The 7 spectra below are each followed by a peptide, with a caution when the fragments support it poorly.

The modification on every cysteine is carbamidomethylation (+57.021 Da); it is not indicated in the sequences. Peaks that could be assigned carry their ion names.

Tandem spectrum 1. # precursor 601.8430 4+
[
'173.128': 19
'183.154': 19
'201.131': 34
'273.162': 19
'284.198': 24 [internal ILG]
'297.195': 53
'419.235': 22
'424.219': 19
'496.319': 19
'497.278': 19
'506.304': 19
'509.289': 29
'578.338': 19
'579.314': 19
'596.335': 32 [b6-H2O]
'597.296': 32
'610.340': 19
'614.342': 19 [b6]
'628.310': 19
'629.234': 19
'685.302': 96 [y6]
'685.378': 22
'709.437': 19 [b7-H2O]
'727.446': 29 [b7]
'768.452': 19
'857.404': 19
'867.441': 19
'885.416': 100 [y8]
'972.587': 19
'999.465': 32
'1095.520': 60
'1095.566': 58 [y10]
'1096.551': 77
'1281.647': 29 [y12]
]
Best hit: IVTVNSILGIISVPLSIGYCASK - fairly high, 90%

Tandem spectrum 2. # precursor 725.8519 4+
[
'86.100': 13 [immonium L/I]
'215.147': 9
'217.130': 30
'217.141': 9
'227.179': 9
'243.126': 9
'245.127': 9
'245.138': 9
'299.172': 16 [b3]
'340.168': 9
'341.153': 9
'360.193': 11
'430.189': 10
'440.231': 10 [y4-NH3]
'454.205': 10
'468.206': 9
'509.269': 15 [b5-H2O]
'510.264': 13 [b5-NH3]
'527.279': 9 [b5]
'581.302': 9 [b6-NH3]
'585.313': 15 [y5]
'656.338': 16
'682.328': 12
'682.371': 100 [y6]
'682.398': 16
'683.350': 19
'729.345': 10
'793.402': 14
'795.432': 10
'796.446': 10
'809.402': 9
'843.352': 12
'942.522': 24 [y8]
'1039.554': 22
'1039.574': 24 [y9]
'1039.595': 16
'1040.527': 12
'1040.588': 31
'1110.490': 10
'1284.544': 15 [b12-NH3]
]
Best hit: QGLLDAYHDGACCSLSIPFIPQNPAR - fairly high, 90%

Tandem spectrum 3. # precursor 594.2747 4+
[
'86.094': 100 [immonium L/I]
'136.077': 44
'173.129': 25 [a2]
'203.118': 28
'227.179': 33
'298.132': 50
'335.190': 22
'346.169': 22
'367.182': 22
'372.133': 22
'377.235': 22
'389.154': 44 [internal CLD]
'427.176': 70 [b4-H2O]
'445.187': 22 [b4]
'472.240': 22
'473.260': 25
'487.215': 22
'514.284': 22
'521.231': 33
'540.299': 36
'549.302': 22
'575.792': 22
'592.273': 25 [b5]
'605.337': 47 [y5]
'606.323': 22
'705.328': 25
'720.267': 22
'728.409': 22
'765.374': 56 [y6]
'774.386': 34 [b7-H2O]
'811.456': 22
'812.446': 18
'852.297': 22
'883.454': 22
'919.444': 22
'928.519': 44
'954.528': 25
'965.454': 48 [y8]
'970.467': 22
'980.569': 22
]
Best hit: SIEDFISCLDSAAEACDIMVK - fairly high, 90%

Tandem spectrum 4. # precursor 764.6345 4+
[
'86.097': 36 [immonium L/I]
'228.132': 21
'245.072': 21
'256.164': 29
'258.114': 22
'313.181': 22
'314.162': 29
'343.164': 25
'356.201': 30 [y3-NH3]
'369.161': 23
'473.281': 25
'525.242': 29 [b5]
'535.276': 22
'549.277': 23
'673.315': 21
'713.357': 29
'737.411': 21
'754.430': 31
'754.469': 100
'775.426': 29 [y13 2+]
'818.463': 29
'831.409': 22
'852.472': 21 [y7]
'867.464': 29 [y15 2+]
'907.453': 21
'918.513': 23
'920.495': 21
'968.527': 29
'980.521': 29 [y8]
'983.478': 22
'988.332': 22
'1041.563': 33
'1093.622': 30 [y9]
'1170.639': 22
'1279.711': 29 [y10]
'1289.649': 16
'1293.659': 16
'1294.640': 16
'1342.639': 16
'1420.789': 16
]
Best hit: [Gln->pyro-Glu]-QPSTQSDTYSMLALGNVWLQTLHQPTR - low, 60%; alternatively something unlisted - low, 40%

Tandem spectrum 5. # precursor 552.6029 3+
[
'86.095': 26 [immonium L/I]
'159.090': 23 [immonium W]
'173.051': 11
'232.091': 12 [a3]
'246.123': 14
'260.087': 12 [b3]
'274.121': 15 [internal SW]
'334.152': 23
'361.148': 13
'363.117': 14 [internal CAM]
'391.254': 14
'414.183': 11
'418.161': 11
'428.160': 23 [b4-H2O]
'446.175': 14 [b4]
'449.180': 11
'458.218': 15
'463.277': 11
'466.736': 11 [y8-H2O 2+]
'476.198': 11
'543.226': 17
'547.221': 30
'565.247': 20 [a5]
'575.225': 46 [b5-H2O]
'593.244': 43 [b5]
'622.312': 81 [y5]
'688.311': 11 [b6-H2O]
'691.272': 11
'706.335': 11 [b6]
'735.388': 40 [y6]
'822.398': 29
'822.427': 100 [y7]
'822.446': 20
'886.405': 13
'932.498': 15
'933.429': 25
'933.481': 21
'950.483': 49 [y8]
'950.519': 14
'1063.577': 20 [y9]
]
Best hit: DGSWFIQSLCAMLK - high, 99%

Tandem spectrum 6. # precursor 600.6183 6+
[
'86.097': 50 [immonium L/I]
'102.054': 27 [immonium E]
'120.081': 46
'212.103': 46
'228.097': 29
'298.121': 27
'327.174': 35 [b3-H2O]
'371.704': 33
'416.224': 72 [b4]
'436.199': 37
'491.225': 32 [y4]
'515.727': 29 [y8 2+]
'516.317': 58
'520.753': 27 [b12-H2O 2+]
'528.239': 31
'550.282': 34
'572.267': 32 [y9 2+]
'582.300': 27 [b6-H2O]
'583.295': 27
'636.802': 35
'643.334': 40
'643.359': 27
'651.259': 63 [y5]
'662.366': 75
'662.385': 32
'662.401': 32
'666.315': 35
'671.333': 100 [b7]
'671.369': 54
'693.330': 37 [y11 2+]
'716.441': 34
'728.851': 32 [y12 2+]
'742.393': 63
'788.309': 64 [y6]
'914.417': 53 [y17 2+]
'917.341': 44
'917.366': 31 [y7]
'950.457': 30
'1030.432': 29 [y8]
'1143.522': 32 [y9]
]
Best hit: RSTAPSAAASASASAAASSPAGGGAEALELLEHCGVCR - fairly high, 90%

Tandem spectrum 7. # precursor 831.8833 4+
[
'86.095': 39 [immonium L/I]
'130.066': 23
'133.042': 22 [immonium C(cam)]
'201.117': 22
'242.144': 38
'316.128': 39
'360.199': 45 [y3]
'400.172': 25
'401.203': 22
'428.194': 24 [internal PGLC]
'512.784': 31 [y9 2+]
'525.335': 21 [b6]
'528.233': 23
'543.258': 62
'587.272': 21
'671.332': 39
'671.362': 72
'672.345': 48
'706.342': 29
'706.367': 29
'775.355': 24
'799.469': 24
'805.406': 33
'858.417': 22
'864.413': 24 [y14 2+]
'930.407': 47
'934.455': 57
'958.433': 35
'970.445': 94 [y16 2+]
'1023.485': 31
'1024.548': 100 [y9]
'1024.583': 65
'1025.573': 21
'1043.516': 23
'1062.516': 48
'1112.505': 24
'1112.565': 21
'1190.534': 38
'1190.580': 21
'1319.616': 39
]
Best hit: ALGALVDSCAPGLCPDWESWDPQKPVDNAR - low, 60%; alternatively something unlisted - low, 40%

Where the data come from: Sample source (organism): Homo sapiens. Tryptic peptides from 4 µg cell lysate, injected onto 2 m monolithic silica C18 capillary column (100 µm i.d.), 8 h gradient at 500 nL/min, TripleTOF 5600. Enzyme used for proteolysis: trypsin. Source instrument: TripleTOF 5600.